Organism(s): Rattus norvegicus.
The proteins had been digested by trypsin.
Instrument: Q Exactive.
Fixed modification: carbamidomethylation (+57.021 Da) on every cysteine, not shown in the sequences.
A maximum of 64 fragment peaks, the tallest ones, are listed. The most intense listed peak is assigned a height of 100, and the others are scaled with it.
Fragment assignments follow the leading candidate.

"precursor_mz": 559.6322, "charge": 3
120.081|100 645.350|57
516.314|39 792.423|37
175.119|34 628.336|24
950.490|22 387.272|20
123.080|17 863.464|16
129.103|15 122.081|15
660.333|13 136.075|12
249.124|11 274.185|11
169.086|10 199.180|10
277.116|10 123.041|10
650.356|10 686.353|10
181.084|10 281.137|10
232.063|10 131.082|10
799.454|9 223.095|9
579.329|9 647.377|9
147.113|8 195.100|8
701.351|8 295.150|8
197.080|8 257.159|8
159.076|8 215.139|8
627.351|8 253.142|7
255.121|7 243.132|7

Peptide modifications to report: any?
No reportable modification.

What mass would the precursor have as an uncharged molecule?
A neutral mass of 1675.875 Da follows from (m/z − 1.00728) × 3.

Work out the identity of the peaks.
120.081 F immonium, 131.082 int SA-CO, 159.076 int SA, 175.119 y1, 215.139 int IE-CO, 243.132 int IE, 249.124 int FE-CO, 257.159 y2-NH3, 274.185 y2, 277.116 int FE, 387.272 y3, 516.314 y4, 627.351 y5-H2O, 628.336 b6, 645.350 y5, 792.423 y6, 863.464 y7, 950.490 y8

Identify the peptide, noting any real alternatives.
GKIEEAVSAFEELVR
Assignment confidence: 99%

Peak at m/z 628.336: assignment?
Ion b6 is the peak at m/z 628.336: the first 6 residues (GKIEEA), charge 1+.